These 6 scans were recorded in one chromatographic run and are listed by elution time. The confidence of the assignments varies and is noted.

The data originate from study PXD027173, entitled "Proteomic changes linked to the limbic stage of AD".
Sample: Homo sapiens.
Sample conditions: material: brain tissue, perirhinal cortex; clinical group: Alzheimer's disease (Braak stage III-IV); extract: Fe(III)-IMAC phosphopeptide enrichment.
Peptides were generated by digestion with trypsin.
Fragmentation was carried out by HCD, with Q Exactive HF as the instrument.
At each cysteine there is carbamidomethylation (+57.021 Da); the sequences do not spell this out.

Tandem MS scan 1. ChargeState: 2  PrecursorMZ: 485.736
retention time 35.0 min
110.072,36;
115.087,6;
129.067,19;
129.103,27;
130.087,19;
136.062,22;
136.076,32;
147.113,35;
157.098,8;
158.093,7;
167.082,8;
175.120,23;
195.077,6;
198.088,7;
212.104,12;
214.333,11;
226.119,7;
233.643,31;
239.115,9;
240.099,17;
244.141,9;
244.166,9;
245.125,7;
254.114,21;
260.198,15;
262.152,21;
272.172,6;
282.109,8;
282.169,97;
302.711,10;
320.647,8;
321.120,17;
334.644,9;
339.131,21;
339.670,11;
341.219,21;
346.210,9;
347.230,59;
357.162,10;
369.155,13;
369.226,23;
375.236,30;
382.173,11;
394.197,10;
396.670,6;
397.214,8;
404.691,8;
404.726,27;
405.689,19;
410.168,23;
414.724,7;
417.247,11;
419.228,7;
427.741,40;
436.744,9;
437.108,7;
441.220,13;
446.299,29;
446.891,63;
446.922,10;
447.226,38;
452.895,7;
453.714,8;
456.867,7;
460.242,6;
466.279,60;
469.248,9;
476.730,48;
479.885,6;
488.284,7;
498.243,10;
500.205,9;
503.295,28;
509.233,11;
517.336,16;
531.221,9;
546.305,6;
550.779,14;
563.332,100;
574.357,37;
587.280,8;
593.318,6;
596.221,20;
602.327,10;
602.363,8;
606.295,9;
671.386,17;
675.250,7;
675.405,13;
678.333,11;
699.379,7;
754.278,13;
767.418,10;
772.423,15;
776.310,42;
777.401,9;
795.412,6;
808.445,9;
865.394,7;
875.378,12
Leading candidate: QS[Phospho]TGAVSLK, probability 0.99
Elemental formula: C37H68N11O17P
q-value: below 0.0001
From protein: CDK5 and ABL1 enzyme substrate 1 (CABLES1, Q8TDN4)
Order not shown by the fragments: Q1-S2
Labelled peaks: y1-H2O at 129.103; y1-NH3 at 130.087; y1 at 147.113; b2-H3PO4 at 198.088; y2 at 260.198; y3 at 347.230; parent-H3PO4 2+ at 436.744; b4-NH3 at 437.108; y4 at 446.299; parent-H2O 2+ at 476.730; y5 at 517.336; y6 at 574.357; y7 at 675.405

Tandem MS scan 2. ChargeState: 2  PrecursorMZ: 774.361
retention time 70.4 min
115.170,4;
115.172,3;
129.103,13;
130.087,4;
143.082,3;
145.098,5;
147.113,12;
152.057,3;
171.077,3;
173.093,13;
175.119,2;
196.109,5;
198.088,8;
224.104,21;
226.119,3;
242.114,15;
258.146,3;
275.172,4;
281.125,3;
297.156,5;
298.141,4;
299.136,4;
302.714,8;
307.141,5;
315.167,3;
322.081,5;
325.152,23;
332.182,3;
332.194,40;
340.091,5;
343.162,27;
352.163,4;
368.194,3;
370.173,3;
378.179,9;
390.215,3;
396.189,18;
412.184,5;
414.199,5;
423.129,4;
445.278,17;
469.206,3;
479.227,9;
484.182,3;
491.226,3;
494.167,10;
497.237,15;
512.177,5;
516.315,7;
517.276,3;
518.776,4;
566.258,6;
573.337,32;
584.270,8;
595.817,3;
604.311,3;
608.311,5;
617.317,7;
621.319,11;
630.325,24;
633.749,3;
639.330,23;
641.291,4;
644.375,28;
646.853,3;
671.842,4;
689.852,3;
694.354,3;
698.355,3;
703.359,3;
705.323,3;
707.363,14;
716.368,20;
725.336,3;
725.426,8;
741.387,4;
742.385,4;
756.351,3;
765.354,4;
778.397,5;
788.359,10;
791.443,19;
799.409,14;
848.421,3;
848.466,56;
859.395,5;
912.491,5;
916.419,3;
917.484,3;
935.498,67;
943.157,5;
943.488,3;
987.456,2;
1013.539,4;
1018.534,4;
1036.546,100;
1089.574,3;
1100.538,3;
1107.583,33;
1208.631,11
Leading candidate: ATS[Phospho]TATSGFAGAIGQK, probability 0.99
Elemental formula: C62H103N18O26P
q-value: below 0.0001
From protein: Peroxisomal multifunctional enzyme type 2 (HSD17B4, P51659)
Order not shown by the fragments: A1-T2
Labelled peaks: y1-H2O at 129.103; y1-NH3 at 130.087; a2 at 145.098; y1 at 147.113; b2 at 173.093; b3-H3PO4 at 242.114; y2-NH3 at 258.146; y2 at 275.172; y3-NH3 at 315.167; b3-H2O at 322.081; y3 at 332.194; b3 at 340.091; b4-H3PO4 at 343.162; b5-H3PO4 at 414.199; b4-H2O at 423.129; y4 at 445.278; a5 at 484.182; b5-H2O at 494.167; b5 at 512.177; y5 at 516.315; y11 2+ at 518.776; y6 at 573.337; y13-H2O 2+ at 595.817; y14-H3PO4 2+ at 639.330; y7 at 644.375; y15-H3PO4 2+ at 689.852; parent-H2O 2+ at 765.354; y8 at 791.443; y9 at 848.466; y10-H2O at 917.484; y10 at 935.498; y11-H2O at 1018.534; y11 at 1036.546; y12-H2O at 1089.574; y12 at 1107.583; y13 at 1208.631

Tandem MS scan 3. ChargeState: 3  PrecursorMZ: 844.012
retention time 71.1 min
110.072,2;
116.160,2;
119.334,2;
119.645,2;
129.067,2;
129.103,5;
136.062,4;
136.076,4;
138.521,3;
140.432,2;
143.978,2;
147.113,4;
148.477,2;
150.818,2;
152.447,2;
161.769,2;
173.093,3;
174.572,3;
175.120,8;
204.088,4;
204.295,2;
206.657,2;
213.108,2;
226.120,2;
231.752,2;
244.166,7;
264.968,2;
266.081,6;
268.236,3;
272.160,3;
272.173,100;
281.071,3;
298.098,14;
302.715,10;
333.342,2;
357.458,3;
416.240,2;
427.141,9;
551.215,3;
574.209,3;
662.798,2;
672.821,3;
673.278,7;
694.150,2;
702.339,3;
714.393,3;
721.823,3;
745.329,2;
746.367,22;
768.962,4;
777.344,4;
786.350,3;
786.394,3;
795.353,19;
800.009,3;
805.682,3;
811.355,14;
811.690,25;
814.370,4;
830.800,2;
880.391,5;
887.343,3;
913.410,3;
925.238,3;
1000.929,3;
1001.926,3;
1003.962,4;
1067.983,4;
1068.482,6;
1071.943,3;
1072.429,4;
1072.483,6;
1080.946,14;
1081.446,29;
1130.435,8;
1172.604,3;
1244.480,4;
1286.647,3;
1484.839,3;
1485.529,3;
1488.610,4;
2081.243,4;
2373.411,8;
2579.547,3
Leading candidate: CHEFVTFS[Phospho]CPGADKGPASDDPR, probability 0.60 or CHEFVT[Phospho]FSCPGADKGPASDDPR, probability 0.30
From protein: Protein kinase C beta type (PRKCB, P05771)
Labelled peaks, assuming the first: immonium H at 110.072; y1 at 175.120; internal-PGA at 226.120; y2 at 272.173; b2 at 298.098; b3 at 427.141; b4 at 574.209; b5 at 673.278; y14 2+ at 721.823; parent-H3PO4 3+ at 811.355; parent-H3PO4 3+ 13C at 811.690; y8 at 814.370; y17-H3PO4 2+ at 880.391; b15 2+ at 887.343; y20-H3PO4 2+ at 1067.983; y20-H3PO4 2+ 13C at 1068.482; b19 2+ at 1072.429; b20-H3PO4 2+ at 1080.946; b20-H3PO4 2+ 13C at 1081.446

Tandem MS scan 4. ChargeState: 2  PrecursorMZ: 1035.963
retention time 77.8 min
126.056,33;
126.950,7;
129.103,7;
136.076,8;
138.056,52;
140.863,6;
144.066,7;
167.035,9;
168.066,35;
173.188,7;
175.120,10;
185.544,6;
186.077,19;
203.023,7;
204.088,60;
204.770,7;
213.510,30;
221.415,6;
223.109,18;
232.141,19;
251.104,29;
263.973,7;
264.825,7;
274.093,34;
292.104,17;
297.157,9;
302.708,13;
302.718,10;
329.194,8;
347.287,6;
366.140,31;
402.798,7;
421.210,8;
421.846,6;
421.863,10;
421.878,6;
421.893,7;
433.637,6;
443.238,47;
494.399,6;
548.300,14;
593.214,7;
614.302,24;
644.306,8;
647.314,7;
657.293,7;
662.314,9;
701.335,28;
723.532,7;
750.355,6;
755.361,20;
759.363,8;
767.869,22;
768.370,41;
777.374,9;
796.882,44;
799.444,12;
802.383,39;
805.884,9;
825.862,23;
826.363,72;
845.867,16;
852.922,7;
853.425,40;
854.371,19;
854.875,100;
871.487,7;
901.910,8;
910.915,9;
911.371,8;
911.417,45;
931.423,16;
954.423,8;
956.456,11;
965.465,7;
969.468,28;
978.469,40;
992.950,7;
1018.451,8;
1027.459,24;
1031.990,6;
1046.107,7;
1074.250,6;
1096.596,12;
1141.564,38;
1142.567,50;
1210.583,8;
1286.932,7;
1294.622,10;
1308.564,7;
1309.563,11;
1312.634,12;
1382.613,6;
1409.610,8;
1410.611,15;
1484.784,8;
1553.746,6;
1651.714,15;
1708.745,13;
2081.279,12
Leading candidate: SYLGPGSTS[Phospho]PLETSGNPNGR, probability 0.99
Elemental formula: C83H132N25O35P
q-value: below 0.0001
From protein: Sodium-dependent neutral amino acid transporter SLC6A17 (SLC6A17, Q9H1V8)
Order not shown by the fragments: S1-Y2, P5-S7, P10-L11, G15-N16, P17-N18
Labelled peaks: immonium Y at 136.076; y1 at 175.120; a2 at 223.109; y2 at 232.141; b2 at 251.104; b4 at 421.210; y4 at 443.238; y6 at 614.302; b7-H2O at 644.306; b7 at 662.314; y7 at 701.335; y8 at 802.383; y16 2+ at 825.862; y17-NH3 2+ at 845.867; y17 2+ at 854.371; y18-H2O 2+ at 901.910; y18 2+ at 910.915; y9 at 931.423; parent-NH3 2+ at 1027.459; y11 at 1141.564; y11 13C at 1142.567; y12-H3PO4 at 1210.583; y12 at 1308.564; y12 13C at 1309.563; y13 at 1409.610

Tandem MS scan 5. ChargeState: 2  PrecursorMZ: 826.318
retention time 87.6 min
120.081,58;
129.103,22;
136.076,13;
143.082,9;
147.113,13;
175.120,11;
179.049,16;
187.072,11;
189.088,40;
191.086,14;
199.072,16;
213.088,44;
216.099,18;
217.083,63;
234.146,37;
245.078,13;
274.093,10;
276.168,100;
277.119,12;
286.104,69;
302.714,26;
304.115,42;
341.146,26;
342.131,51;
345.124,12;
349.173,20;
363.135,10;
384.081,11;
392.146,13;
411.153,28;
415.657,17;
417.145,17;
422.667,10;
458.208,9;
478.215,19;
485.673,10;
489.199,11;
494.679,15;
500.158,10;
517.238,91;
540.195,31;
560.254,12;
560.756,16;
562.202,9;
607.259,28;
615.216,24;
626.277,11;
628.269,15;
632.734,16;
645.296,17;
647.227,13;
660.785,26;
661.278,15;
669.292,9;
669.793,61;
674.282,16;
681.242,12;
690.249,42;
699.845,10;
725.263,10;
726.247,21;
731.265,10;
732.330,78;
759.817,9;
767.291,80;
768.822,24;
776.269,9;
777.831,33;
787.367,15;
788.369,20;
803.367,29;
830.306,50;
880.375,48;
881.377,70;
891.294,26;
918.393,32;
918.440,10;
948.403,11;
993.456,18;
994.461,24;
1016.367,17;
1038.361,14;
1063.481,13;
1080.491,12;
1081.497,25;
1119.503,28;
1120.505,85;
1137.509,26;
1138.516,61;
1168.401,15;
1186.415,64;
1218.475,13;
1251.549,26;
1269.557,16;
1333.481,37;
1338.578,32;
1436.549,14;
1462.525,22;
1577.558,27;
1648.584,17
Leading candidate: SES[Phospho]MGSLLCEEDSK, probability 0.95
Elemental formula: C61H103N16O31PS2
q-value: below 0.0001
From protein: Sorbin and SH3 domain-containing protein 2 (SORBS2, O94875)
Order not shown by the fragments: S1-E2
Labelled peaks: y1-H2O at 129.103; y1 at 147.113; a2 at 189.088; b2-H2O at 199.072; b2 at 217.083; y2 at 234.146; b3-H3PO4 at 286.104; y3 at 349.173; b3 at 384.081; b4-H3PO4 at 417.145; y4 at 478.215; y10-H2O 2+ at 560.254; y10-H2O 2+ 13C at 560.756; y5 at 607.259; y12-H3PO4 2+ at 669.292; b7-H3PO4 at 674.282; y6 at 767.291; b8-H3PO4 at 787.367; y7 at 880.375; y8 at 993.456; y9 at 1080.491; y10-H2O at 1119.503; y10 at 1137.509

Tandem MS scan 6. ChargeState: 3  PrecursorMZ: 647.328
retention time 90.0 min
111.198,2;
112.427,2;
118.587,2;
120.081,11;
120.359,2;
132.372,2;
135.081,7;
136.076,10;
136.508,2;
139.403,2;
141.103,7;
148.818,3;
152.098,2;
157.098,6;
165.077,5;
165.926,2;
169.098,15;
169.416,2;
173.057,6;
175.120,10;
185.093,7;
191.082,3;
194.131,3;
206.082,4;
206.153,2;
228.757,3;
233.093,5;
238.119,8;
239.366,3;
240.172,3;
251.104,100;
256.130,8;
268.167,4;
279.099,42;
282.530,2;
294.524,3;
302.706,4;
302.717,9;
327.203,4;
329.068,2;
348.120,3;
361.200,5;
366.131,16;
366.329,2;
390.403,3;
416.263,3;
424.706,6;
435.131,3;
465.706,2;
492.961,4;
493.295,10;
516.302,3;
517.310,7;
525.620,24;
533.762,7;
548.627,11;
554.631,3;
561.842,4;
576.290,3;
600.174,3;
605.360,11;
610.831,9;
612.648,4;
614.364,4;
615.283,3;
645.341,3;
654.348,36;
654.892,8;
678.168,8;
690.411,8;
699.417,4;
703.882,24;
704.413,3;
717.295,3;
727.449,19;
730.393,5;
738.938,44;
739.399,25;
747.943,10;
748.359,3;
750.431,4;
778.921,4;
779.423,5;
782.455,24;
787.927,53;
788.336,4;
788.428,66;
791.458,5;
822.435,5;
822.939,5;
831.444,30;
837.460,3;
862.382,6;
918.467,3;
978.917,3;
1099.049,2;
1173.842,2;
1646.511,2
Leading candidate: DYSPAVSGLRS[Phospho]PITIQR, probability 0.99
Elemental formula: C81H135N24O29P
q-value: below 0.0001
From protein: Microtubule-associated serine/threonine-protein kinase 1 (MAST1, Q9Y2H9)
Order not shown by the fragments: D1-Y2, G8-S11, P12-I13, I15-Q16
Labelled peaks: immonium Y at 136.076; internal-PA-CO at 141.103; internal-SP-CO at 157.098; internal-PA at 169.098; y1 at 175.120; internal-SP at 185.093; internal-SPA-H2O at 238.119; a2 at 251.104; internal-SPA at 256.130; internal-PAV at 268.167; b2 at 279.099; b3-H2O at 348.120; b3 at 366.131; y3 at 416.263; y4 at 517.310; y14 3+ at 525.620; y15 3+ at 554.631; y10-H3PO4 2+ at 561.842; y11-H3PO4 2+ at 605.360; y10 2+ at 610.831; b6-H2O at 615.283; y11-H2O 2+ at 645.341; y11 2+ at 654.348; y12-H3PO4 2+ at 654.892; y13-H3PO4 2+ at 690.411; y12 2+ at 703.882; y6 at 727.449; y13-H2O 2+ at 730.393; y14-H3PO4 2+ at 738.938; y13 2+ at 739.399; y14-H2O 2+ at 778.921; y14-H2O 2+ 13C at 779.423; y15-H3PO4 2+ at 782.455; y14 2+ at 787.927; y14 2+ 13C at 788.428; y15-H2O 2+ at 822.435; y15-H2O 2+ 13C at 822.939; y15 2+ at 831.444